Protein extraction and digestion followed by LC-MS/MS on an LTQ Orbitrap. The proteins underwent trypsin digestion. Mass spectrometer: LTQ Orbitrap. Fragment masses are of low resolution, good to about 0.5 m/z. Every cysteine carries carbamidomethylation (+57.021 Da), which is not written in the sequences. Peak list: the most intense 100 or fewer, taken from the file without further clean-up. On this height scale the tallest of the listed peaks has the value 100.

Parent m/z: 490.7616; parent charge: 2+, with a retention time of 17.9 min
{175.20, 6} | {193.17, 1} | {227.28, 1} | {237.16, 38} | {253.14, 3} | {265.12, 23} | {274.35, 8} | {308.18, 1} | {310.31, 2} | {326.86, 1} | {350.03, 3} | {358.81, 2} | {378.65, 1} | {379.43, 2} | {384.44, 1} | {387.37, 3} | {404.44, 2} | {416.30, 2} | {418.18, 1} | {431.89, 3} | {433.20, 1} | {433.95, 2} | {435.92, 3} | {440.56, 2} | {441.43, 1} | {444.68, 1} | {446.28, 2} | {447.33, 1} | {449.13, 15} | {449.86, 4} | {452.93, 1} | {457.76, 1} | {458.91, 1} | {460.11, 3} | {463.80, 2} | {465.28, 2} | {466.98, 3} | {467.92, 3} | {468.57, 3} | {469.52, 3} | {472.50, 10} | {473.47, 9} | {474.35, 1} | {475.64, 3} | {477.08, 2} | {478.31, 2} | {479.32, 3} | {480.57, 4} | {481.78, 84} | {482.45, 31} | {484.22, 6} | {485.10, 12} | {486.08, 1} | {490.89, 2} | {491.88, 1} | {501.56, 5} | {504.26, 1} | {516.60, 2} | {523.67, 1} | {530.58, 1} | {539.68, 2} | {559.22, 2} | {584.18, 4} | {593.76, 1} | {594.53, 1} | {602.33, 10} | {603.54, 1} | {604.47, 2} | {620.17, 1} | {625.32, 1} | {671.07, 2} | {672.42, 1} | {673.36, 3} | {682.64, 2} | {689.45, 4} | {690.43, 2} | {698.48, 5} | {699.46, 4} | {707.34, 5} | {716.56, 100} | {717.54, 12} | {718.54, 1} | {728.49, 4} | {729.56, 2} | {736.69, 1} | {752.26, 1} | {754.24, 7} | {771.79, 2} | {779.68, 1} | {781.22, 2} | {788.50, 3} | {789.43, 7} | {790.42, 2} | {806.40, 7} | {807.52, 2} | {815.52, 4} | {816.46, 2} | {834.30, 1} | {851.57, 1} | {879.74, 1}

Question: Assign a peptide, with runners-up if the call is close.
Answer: TYNTNLVR (99%)

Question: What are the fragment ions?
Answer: y6 at 716.56; precursor-H2O++ at 481.78; a2 at 237.16; b2 at 265.12; y6 M+1 at 717.54; y5 at 602.33; y2 at 274.35; b7 at 806.40; b7-NH3 at 789.43; y1 at 175.20; y6-H2O at 698.48; b6 at 707.34; b6-H2O at 689.45; y3 at 387.37; b7-H2O at 788.50; b7-NH3 M+1 at 790.42; b7 M+1 at 807.52

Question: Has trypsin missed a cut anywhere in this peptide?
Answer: No.

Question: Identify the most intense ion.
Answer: The identity of the m/z 716.56 peak is y6: the last 6 residues (NTNLVR), charge 1+.

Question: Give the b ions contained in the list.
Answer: b2, b6 and b7.